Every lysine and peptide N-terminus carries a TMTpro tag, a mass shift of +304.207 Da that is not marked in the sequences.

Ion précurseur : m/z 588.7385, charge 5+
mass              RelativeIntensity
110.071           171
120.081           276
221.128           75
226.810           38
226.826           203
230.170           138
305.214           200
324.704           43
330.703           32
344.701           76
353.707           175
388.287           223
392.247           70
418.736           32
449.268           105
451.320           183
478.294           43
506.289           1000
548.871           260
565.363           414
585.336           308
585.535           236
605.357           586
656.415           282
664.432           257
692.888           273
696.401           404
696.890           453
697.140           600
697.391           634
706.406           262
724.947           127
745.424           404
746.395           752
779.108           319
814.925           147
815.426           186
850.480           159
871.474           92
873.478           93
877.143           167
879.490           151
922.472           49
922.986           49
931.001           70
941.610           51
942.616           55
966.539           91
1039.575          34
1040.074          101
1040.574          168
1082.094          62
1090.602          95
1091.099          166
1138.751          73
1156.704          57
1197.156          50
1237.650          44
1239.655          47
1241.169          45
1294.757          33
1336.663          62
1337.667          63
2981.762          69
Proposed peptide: SGGVTFAARPQDHSQKVNK
Confidence: 99%
Modified residues: only the fixed ones | Formula: C110[13C]21H214N32[15N]6O37 | Calculated mass: 2938.6559 Da | Explained intensity: 58%
Interpreted peaks: {"506.289": "b3+", "746.395": "b12++", "605.357": "b4+", "565.363": "y2+", "745.424": "y14+++", "696.401": "y13+++", "779.108": "y15+++", "585.336": "p-NH3^5", "656.415": "y6++", "120.081": "Imm-F", "706.406": "b5+", "548.871": "y4++", "664.432": "y3+", "585.535": "p-NH3^5 isotope", "305.214": "tag ion", "815.426": "b13++ isotope", "451.320": "y1+", "110.071": "Imm-H", "814.925": "b13++", "724.947": "y7++", "449.268": "b2+", "392.247": "b1+", "922.472": "b15++", "478.294": "a3+"}

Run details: The peptides come from proteins digested with trypsin. Instrument: Orbitrap Fusion Lumos.